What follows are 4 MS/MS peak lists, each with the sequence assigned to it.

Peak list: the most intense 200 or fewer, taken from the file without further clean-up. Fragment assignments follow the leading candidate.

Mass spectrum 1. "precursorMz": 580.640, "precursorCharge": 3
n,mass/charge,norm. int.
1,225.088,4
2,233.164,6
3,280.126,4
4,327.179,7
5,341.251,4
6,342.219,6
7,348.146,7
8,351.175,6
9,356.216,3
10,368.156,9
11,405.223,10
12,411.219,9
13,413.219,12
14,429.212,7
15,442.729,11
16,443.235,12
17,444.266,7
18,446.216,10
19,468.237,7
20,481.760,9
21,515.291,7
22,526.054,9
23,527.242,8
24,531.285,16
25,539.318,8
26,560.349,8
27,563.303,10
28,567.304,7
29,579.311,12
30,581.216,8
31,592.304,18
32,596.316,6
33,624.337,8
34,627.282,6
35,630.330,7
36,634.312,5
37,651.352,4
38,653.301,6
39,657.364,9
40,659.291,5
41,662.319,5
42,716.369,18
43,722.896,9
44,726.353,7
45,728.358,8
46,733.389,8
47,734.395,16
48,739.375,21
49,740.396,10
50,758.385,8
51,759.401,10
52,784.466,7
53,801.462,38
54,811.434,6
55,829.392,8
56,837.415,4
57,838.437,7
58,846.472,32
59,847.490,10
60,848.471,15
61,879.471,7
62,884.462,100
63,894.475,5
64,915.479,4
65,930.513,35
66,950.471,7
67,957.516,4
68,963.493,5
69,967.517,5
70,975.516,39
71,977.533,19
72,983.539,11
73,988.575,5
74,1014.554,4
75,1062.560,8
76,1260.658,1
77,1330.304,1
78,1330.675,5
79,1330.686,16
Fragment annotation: 716.369 = y6; 884.462 = y8; 442.729 = y8^2+; 983.539 = y9; 630.330 = y11^2+; 1330.675 = y12; 1260.658 = b12; 280.126 = b3-NH3; 592.304 = b6-H2O; 739.375 = b7-H2O; 838.437 = b8-H2O; 657.364 = b13-H2O^2+; 405.223 = internal-VPAH; 411.219 = internal-PLAE
Top hit: QAPLAEFVPAHVAFDK
Match confidence: 0.90
PTMs: none; Chemical formula: C82H122N20O22; Explained intensity: 27%; Backbone bonds with an ion: 6 of 15; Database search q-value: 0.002

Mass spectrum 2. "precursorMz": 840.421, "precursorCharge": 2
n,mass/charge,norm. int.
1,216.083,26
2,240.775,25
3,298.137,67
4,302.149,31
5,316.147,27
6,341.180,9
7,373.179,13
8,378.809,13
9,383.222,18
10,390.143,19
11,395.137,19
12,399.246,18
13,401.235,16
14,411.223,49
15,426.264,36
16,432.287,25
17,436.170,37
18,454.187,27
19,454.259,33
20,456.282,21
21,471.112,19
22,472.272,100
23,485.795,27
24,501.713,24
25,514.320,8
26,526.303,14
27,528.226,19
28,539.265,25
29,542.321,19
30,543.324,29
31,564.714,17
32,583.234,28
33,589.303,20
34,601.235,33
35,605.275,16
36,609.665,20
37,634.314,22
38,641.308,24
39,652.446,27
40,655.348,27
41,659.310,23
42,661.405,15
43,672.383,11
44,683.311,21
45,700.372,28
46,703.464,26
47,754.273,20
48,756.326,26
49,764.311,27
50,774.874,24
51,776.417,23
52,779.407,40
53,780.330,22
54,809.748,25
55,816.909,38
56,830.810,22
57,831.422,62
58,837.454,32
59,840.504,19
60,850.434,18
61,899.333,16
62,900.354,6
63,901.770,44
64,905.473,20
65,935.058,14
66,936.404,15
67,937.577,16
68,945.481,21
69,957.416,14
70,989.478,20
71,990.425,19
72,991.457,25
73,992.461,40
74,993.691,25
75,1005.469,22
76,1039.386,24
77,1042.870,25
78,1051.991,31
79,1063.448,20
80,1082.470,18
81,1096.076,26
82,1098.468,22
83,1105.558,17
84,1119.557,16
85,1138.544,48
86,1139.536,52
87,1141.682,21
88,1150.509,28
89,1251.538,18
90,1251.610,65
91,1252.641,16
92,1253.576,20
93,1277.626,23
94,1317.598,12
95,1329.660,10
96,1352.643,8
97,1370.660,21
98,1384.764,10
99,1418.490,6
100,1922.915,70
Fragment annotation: 472.272 = y4; 700.372 = y6; 831.422 = y7; 991.457 = y8; 1138.544 = y9; 1251.610 = y10; 316.147 = b3; 542.321 = b5; 454.259 = y4-H2O; 298.137 = b3-H2O; 411.223 = b4-H2O; 514.320 = a5
Top hit: DISILFC(+57.02)MLDPVEK
Match confidence: 0.90
PTMs: carbamidomethylation on C7; Chemical formula: C75H122N16O23S2; Explained intensity: 21%; Backbone bonds with an ion: 7 of 13; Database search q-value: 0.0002

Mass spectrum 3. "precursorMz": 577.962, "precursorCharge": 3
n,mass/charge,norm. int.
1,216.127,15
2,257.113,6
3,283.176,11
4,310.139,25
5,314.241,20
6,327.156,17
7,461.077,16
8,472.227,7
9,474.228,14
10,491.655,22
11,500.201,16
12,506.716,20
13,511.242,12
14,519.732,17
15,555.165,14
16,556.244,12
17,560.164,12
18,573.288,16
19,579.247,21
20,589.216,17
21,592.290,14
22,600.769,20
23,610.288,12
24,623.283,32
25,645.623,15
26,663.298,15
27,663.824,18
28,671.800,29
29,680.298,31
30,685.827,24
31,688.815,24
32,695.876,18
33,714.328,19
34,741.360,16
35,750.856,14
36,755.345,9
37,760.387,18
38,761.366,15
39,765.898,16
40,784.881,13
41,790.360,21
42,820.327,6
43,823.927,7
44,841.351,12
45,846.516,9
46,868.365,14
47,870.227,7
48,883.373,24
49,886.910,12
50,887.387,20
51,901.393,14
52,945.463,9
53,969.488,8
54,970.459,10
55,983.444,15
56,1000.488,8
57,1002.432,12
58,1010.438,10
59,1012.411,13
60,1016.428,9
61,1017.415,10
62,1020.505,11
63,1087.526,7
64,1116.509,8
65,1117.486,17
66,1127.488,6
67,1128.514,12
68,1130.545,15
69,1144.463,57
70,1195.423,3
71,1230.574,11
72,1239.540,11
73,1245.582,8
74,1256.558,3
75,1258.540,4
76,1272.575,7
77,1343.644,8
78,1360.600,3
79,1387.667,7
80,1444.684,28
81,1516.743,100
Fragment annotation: 573.288 = y9^2+; 1516.743 = y12; 474.228 = b4; 1116.509 = b9; 1245.582 = b10; 623.283 = b10^2+; 680.298 = b11^2+; 970.459 = b8-NH3; 671.800 = b11-NH3^2+; 784.881 = b13-NH3^2+
Top hit: SKEEIRDEEENIIK
Match confidence: 0.90
PTMs: none; Chemical formula: C72H122N20O29; Explained intensity: 21%; Backbone bonds with an ion: 6 of 13; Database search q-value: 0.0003

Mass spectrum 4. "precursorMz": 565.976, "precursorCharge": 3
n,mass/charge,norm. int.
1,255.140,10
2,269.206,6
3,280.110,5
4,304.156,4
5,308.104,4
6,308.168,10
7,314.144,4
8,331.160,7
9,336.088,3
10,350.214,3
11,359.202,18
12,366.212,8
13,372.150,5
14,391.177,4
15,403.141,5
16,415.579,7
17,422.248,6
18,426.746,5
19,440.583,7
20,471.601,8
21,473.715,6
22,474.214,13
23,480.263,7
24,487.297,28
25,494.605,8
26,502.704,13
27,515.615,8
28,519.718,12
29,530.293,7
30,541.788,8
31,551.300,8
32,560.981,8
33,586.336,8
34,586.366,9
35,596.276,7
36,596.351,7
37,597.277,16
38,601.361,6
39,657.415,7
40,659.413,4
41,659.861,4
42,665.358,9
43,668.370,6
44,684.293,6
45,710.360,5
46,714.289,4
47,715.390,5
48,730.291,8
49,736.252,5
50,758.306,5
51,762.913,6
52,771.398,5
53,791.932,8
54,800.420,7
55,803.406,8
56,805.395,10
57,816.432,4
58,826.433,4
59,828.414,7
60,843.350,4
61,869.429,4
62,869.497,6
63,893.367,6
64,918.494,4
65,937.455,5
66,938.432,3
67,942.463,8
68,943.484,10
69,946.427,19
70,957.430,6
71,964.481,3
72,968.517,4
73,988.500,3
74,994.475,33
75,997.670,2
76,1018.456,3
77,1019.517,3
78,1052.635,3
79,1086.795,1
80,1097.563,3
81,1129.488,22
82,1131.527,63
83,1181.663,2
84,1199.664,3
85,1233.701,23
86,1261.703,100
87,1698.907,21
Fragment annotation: 359.202 = y3; 487.297 = y4; 586.366 = y5; 1181.663 = y11; 659.861 = y12^2+; 828.414 = b7; 942.463 = b8
Top hit: YTLHVVDNPAVKPSR
Match confidence: 0.90
PTMs: none; Chemical formula: C76H122N22O22; Explained intensity: 9%; Backbone bonds with an ion: 7 of 14; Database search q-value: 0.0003

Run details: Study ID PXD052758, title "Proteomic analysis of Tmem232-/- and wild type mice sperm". Sample species: Mus musculus. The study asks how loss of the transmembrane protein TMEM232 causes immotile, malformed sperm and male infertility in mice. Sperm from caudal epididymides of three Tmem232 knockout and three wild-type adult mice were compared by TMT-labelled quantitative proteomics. Protease used: trypsin. The measurements were made on timsTOF Pro. Note that fragments of known charge are reported as if singly charged.